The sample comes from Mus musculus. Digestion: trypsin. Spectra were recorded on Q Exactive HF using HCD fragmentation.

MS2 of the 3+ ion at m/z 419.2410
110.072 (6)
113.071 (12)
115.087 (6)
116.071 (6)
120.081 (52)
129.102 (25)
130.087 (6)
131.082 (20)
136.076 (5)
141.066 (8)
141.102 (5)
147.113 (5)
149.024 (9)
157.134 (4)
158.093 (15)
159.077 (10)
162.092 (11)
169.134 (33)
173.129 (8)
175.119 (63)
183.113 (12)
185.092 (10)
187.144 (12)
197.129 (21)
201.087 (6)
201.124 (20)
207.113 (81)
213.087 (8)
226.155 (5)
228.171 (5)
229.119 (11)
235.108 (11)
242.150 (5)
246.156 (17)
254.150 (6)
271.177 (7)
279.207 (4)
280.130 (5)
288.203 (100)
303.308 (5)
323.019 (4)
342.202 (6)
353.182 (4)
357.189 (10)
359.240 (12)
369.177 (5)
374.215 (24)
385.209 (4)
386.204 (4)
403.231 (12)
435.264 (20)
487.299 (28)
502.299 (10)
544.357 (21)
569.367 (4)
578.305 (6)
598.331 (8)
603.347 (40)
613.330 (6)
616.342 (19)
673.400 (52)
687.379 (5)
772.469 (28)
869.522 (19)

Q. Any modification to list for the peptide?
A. Yes, as follows: carbamidomethylation on K8.

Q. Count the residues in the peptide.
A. 11 residues in total.

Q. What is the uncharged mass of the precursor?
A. The expression (m/z − 1.00728) × 3 evaluates to 1254.701 Da.

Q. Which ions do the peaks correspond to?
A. 175.119 (y1 +R), 288.203 (y2 +L), 359.240 (y3 +A), 544.357 (y4 +K[Carbamidomethyl]), 673.400 (y5 +E), 772.469 (y6 +V), 869.522 (y7 +P), 435.264 (y7²⁺), 159.077 (b2 +GT), 158.093 (y1-NH3), 271.177 (y2-NH3), 141.066 (b2-H2O), 254.150 (b3-H2O), 369.177 (b4-H2O), 131.082 (a2), 386.204 (int EK[Carbamidomethyl]A)

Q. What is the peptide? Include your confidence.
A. GTLDPVEK[Carbamidomethyl]ALR (90%)

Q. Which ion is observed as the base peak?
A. The signal at m/z 288.203 corresponds to y2, namely the last 2 residues (LR), charge 1+.

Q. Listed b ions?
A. b2.

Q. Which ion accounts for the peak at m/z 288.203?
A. The ion y2 accounts for m/z 288.203: the last 2 residues (LR), charge 1+.

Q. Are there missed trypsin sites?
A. Zero missed sites.